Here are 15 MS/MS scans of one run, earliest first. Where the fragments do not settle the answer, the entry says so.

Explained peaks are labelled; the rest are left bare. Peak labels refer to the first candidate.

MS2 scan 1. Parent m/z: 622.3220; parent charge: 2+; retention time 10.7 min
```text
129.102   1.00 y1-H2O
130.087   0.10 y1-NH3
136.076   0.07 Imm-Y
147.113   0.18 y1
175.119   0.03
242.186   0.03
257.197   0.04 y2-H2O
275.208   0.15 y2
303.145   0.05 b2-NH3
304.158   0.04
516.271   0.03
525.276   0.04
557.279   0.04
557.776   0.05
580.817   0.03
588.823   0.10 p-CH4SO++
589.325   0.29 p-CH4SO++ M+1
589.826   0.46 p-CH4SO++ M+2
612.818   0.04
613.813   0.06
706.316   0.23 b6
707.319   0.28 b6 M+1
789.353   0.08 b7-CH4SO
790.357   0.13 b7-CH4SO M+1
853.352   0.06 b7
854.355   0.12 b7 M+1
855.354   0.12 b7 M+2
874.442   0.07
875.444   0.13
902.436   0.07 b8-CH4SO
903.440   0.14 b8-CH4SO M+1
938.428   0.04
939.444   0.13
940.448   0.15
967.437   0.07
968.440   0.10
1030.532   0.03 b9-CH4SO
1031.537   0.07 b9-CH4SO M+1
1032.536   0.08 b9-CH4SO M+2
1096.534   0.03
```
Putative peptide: YREAADM[Oxidation]IKK via the M+3 peak (prob. 0.85)
Calculated monoisotopic mass: 1239.6282 Da | Precursor neutral mass: 1242.629 Da (M+3 peak) | Order not fixed by the main ion series: Y1-D6

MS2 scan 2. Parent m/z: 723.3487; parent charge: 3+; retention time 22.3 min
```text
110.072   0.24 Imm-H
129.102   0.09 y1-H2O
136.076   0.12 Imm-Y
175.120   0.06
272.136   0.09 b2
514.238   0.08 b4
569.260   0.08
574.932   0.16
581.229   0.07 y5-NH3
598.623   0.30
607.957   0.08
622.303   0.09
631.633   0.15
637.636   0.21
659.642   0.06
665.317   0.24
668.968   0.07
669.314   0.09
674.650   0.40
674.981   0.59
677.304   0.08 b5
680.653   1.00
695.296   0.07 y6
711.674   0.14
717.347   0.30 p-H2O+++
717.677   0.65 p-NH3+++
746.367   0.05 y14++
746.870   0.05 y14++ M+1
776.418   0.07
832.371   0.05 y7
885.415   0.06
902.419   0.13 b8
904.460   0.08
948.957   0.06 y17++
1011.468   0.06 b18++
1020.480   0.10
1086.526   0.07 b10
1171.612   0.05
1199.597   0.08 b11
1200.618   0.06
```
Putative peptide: RDQNYPGAIAIHHPNVAEK with a calcium ion in place of two protons (+37.947 Da); the site is not settled (prob. 0.90)
Species: Achromobacter lyticus | Precursor neutral mass: 2167.024 Da

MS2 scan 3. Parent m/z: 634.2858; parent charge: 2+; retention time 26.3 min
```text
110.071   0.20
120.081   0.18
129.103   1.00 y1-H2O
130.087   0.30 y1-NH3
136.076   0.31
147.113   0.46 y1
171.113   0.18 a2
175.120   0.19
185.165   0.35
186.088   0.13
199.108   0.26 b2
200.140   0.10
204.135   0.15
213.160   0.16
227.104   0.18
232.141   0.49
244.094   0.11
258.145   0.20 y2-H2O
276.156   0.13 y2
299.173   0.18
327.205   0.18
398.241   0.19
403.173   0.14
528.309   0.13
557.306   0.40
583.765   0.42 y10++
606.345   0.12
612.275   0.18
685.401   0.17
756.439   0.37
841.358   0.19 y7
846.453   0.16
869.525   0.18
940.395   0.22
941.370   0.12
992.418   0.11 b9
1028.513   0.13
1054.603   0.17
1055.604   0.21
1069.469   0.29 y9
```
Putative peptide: TPEVDDEALEK with a sodium ion in place of a proton (+21.982 Da) (unlocalised) (prob. 0.90)
Species: Bos taurus | Precursor neutral mass: 1266.557 Da

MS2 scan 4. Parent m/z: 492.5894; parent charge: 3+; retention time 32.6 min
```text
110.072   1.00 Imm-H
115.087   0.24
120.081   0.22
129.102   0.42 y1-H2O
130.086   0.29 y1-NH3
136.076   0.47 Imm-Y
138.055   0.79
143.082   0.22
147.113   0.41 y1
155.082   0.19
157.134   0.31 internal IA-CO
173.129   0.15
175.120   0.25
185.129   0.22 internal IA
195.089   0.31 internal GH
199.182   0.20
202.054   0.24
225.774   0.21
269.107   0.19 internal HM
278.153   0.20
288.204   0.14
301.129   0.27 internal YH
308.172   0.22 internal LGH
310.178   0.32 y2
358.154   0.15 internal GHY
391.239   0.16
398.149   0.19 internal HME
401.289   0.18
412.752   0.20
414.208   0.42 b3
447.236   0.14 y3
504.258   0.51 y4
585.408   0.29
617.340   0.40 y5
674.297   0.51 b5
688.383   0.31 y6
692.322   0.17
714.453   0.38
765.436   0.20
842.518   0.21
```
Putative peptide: LYHMEIALGHYK via the M+1 peak (prob. 0.99)
Calculated monoisotopic mass: 1473.7439 Da | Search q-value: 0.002 | Precursor neutral mass: 1474.746 Da (M+1 peak) | Order not fixed by the main ion series: L1-H3, M4-E5

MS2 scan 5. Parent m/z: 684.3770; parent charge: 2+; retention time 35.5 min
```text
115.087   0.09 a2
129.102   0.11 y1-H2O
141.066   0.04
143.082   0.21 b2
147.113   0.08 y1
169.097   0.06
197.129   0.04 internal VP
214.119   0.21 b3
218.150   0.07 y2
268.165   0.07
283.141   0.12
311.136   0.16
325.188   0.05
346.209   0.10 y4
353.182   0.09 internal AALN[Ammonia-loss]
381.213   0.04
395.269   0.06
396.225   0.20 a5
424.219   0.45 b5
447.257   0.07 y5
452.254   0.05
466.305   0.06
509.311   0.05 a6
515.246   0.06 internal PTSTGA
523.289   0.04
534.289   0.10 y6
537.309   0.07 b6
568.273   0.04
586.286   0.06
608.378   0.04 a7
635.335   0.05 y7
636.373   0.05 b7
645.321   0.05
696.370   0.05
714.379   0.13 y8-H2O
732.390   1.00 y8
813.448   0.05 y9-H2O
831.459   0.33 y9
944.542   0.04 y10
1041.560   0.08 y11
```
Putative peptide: AAALN[Ammonia-loss]IVPTSTGAAK (prob. 0.75)
Precursor neutral mass: 1366.739 Da

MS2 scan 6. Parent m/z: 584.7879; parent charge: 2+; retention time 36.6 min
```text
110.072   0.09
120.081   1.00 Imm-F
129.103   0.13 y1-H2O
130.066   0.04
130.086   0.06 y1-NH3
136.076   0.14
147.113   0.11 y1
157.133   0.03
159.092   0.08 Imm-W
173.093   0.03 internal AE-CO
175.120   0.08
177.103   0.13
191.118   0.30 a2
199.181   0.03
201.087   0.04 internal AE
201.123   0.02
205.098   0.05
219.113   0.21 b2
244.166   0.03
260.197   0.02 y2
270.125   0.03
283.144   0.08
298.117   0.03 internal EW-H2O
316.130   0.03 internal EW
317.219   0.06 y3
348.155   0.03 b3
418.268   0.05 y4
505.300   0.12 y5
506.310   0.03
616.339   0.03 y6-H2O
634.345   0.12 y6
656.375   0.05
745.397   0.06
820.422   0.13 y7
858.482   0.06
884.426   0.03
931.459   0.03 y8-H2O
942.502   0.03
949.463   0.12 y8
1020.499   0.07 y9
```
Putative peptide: FAEWESTGLK via the M+1 peak (prob. 0.99)
Calculated monoisotopic mass: 1166.5608 Da | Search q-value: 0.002 | Species: Triticum aestivum | Precursor neutral mass: 1167.561 Da (M+1 peak) | Order not fixed by the main ion series: none

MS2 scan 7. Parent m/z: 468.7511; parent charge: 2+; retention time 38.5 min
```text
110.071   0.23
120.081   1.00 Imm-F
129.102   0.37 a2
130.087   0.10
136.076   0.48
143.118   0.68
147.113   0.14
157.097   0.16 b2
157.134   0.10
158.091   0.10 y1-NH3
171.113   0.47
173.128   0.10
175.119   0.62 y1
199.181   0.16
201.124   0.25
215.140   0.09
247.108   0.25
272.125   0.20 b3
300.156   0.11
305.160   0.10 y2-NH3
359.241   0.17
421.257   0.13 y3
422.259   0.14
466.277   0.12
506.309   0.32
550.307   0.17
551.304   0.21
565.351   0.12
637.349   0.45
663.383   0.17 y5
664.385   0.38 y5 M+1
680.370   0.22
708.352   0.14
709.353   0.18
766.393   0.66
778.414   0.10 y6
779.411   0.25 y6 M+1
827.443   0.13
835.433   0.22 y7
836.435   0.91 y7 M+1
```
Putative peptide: VGDLEVFR via the M+2 peak (prob. 0.90)
Calculated monoisotopic mass: 933.4920 Da | Precursor neutral mass: 935.488 Da (M+2 peak) | Order not fixed by the main ion series: L4-E5, V6-F7

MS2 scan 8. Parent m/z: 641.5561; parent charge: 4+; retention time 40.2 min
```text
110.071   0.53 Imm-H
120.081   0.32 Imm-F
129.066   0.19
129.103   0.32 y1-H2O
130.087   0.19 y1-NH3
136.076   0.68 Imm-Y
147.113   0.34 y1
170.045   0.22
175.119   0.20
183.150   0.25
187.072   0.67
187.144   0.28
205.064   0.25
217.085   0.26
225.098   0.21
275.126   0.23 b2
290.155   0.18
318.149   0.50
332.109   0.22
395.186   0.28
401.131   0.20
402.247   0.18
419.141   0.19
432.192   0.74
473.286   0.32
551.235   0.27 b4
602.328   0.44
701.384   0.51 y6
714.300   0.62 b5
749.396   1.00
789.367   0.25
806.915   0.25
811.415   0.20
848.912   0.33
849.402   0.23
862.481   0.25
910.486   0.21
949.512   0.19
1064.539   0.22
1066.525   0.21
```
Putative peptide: HHEFYIAGESYAGHYVPQLSEK via the M+1 peak (prob. 0.60)
Precursor neutral mass: 2562.195 Da (M+1 peak)

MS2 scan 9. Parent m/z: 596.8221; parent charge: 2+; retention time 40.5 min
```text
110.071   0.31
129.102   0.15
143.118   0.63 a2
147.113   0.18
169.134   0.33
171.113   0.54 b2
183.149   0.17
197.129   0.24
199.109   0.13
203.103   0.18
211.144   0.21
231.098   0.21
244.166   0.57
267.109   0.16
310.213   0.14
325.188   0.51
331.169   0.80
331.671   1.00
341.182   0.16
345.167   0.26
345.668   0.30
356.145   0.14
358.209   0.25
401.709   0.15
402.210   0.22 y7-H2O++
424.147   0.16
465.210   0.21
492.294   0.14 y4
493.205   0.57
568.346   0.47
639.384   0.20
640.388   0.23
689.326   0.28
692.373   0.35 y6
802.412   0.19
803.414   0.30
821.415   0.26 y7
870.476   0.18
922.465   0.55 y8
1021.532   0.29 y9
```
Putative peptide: AVVTEAEFLGR via the M+1 peak (prob. 0.99)
Calculated monoisotopic mass: 1190.6295 Da | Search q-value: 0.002 | Species: Triticum aestivum | Precursor neutral mass: 1191.630 Da (M+1 peak) | Order not fixed by the main ion series: A1-V2, A6-E7, F8-R11

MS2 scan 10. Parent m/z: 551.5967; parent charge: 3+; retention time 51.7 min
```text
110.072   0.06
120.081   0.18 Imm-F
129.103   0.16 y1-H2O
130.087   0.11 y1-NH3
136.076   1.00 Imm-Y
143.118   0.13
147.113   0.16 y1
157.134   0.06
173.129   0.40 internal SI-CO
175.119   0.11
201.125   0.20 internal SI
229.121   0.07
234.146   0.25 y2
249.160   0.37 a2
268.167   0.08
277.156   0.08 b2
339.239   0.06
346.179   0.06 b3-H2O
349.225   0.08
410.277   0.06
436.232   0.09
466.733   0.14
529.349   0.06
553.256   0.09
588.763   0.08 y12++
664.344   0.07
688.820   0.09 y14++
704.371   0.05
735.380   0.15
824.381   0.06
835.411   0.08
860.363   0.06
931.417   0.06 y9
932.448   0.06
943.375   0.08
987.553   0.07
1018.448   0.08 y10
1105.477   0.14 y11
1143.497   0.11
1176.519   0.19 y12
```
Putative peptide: LYSIASSALGDFGDSK + a sodium ion in place of a proton (+21.982 Da) (site open) (prob. 0.90)
Precursor neutral mass: 1651.768 Da

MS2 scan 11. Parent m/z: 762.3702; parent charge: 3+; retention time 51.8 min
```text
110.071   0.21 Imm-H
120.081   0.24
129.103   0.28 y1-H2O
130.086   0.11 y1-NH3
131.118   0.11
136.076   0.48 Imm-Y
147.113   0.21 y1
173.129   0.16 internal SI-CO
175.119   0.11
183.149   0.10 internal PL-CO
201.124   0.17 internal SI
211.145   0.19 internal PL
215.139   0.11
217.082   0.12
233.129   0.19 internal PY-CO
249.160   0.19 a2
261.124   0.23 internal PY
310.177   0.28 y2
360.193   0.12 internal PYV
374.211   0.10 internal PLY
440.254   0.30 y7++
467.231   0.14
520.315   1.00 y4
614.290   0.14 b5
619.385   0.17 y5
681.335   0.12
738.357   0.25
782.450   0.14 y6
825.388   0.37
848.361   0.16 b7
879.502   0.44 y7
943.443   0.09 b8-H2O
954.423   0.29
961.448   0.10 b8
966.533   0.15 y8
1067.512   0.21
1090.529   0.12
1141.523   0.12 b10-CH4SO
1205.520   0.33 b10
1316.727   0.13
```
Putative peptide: YIEHAM[Oxidation]SIEDLSPYVPLYK via the M+1 peak (prob. 0.90)
Calculated monoisotopic mass: 2283.1133 Da | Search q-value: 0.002 | Precursor neutral mass: 2284.089 Da (M+1 peak) | Order not fixed by the main ion series: Y1-A5, M6-S7, E9-D10, P16-L17

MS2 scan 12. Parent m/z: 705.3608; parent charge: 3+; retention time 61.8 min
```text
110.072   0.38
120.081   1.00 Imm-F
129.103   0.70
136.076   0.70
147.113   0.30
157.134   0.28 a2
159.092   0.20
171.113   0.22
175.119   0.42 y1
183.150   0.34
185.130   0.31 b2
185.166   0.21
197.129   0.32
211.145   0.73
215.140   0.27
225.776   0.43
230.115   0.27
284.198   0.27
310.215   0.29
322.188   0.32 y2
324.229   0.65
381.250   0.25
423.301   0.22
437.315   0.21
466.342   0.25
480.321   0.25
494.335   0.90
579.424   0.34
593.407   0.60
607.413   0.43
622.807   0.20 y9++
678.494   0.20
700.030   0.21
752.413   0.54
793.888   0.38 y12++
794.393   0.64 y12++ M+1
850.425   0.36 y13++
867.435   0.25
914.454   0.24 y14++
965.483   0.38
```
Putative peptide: ALTQIVQDDVFREFEFR via the M+1 peak (prob. 0.90)
Calculated monoisotopic mass: 2112.0640 Da | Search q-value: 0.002 | Precursor neutral mass: 2113.061 Da (M+1 peak) | Order not fixed by the main ion series: A1-L2, V6-D8, D9-E15

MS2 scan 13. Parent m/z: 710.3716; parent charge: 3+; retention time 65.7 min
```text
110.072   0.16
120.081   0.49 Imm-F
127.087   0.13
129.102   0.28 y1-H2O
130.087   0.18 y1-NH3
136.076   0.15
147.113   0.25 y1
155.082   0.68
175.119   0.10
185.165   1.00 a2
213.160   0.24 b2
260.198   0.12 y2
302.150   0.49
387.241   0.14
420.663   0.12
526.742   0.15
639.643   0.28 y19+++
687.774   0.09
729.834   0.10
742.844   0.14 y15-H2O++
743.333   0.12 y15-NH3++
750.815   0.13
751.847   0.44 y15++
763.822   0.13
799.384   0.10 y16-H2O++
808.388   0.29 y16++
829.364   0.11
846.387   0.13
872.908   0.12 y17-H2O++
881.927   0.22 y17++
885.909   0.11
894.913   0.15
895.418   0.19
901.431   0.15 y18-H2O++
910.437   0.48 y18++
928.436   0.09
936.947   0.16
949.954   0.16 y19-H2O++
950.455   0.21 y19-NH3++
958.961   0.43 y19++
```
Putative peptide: VLPGFLGGSADLASSNM[Oxidation]TLLK with a sodium ion in place of a proton (+21.982 Da); the site is not settled (prob. 0.35)
Precursor neutral mass: 2128.093 Da

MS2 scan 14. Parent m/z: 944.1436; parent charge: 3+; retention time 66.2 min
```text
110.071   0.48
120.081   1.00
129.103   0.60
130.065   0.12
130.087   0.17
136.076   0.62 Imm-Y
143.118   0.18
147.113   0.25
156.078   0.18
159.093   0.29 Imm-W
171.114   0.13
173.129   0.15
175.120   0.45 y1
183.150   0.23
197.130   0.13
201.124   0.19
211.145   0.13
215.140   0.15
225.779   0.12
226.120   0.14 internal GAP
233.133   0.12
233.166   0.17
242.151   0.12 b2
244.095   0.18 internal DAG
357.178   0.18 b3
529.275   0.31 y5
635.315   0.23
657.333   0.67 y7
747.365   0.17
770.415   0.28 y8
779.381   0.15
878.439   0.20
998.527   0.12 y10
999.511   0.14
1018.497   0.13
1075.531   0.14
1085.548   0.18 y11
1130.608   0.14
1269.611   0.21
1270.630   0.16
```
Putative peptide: LQDAGYIIVGNIGDQWSDILGAPEGAR via the M+2 peak (prob. 0.50); else LQDAGYIIVGN[Deamidated]IGDQWSDILGAPEGAR via the M+1 peak (prob. 0.30); else LQDAGYIIVGNIGDQ[Deamidated]WSDILGAPEGAR via the M+1 peak (prob. 0.05)
Either deamidation, or the instrument picked a heavier isotope.
Precursor neutral mass: 2829.409 Da (M+2 peak)

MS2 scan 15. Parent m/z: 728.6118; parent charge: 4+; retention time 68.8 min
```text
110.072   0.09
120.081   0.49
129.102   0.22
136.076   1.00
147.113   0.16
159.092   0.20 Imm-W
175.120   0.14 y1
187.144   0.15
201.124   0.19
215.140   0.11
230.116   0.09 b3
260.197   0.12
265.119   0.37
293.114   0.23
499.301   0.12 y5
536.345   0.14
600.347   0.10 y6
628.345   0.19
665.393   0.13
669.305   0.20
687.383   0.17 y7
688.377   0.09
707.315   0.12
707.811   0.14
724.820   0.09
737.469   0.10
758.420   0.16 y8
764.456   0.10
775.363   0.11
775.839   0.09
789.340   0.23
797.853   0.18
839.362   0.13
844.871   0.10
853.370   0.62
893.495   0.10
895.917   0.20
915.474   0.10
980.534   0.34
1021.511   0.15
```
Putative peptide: AASAAGTVM[Oxidation]TLSSWATSSVEEVASTGPGIR via the M+1 peak (prob. 0.50); else AASAAGTVMTLSSW[Oxidation]ATSSVEEVASTGPGIR via the M+1 peak (prob. 0.10)
Localization is not certain.
Precursor neutral mass: 2910.418 Da (M+1 peak)

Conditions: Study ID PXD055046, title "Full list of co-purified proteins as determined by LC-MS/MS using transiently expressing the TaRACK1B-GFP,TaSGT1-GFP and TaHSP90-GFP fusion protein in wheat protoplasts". Sample from Triticum aestivum. Conditions of this sample: material: protoplasts; genotype: transient expression of TaSGT1-GFP; treatment: bait TaSGT1-GFP; time: 16 h after transfection; extract: immunoprecipitation eluate. Peptides were generated by digestion with trypsin. Fragment ions were generated by HCD.